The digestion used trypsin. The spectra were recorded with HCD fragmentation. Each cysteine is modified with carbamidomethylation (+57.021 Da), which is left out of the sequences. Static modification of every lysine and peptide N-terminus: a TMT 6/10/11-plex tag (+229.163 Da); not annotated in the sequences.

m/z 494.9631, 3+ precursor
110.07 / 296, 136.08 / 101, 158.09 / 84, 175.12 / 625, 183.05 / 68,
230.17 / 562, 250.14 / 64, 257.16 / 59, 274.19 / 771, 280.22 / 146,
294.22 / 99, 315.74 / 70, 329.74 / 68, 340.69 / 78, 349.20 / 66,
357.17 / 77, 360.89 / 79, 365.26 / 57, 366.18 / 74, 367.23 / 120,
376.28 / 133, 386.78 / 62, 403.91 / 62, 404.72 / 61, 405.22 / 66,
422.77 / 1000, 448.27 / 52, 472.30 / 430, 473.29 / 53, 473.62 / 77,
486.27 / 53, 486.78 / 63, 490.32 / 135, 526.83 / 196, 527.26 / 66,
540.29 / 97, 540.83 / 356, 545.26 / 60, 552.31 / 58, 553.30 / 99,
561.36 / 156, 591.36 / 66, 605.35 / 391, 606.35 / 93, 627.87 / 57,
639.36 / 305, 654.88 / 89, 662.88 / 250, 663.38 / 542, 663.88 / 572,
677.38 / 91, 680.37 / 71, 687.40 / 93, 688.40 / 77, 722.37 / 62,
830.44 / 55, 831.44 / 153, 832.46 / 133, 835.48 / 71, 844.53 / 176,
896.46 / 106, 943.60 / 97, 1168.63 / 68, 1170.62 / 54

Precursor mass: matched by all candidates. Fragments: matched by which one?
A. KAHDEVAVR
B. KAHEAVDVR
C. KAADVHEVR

C (KAADVHEVR). Ion matches (b and y): 7 for A, 7 for B and 14 for C.

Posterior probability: 0.99
Peak annotations: imm(H) (110.07); y1-NH3 (158.09); y1 (175.12); tag ion (230.17); y2-NH3 (257.16); y2 (274.19); b1²⁺ (294.22); b2²⁺ (329.74); b3²⁺ (365.26); int. VHE (366.18); b4²⁺ (422.77); b5²⁺ (472.30); y4 (540.29); b6²⁺ (540.83); b7²⁺ (605.35); y5 (639.36); b4 (844.53); y8 (896.46); b5 (943.60)